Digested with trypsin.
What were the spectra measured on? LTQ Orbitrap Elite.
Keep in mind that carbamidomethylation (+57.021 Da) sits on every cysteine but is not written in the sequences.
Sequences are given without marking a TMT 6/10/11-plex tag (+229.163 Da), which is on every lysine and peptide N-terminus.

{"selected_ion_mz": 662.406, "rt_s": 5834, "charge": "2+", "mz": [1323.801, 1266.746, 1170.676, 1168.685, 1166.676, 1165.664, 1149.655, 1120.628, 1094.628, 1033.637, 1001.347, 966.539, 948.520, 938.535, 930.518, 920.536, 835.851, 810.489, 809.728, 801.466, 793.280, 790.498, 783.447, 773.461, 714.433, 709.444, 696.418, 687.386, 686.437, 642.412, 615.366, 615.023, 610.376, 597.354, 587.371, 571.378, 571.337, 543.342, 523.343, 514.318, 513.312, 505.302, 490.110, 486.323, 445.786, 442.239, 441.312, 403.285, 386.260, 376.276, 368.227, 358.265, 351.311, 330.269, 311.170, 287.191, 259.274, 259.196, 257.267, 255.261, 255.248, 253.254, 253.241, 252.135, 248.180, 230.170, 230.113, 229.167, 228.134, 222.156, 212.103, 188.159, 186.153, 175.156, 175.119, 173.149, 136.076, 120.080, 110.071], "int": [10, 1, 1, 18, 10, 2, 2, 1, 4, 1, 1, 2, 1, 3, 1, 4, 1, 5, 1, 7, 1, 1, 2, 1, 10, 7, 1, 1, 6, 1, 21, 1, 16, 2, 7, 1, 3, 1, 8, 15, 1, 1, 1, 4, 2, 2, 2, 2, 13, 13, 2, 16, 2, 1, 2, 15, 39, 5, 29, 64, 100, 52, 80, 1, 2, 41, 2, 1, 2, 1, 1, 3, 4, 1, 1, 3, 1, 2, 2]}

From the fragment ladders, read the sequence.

In neutral form, the 2+ precursor at m/z 662.406 has a mass of 1322.797 Da.

y series (read from the C-terminus; start 19.018, water plus a proton):
y1 376.276: +357.258 = K(+229.16)
y2 523.343: +147.067 = F
y3 610.376: +87.033 = S
y4 709.444: +99.068 = V
y5 810.489: +101.045 = T
What is left from the last y ion to MH+: 513.32 = a gap that may be Q + R, after taking off the terminal +229.16 (this step gives no order)

The b series goes from the N-terminus, and its starting value is a proton (1.007):
b1 287.191: +286.184 = G with the terminal +229.16
b2 386.260: +99.069 = V
b3 514.318: +128.058 = Q
b4 615.366: +101.048 = T
b5 714.433: +99.067 = V
b6 801.466: +87.033 = S
The gap from the last b ion to the whole peptide (MH+, less water) is 504.33, which corresponds to a gap that may be F + K(+229.16) (this step gives no order)

The peptide in the match is GVQTVSFK, at 1322.796 Da by calculation.

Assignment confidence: high
Labelled peaks: 376.276 -> y1, 523.343 -> y2, 610.376 -> y3, 709.444 -> y4, 810.489 -> y5, 287.191 -> b1, 386.260 -> b2, 514.318 -> b3, 615.366 -> b4, 714.433 -> b5, 801.466 -> b6, 920.536 -> y6-H2O, 597.354 -> b4-H2O, 696.418 -> b5-H2O, 930.518 -> b7-H2O, 259.196 -> a1, 358.265 -> a2, 486.323 -> a3, 587.371 -> a4, 686.437 -> a5, 1323.801 -> parent, 120.080 -> imm F, 230.170 -> tag ion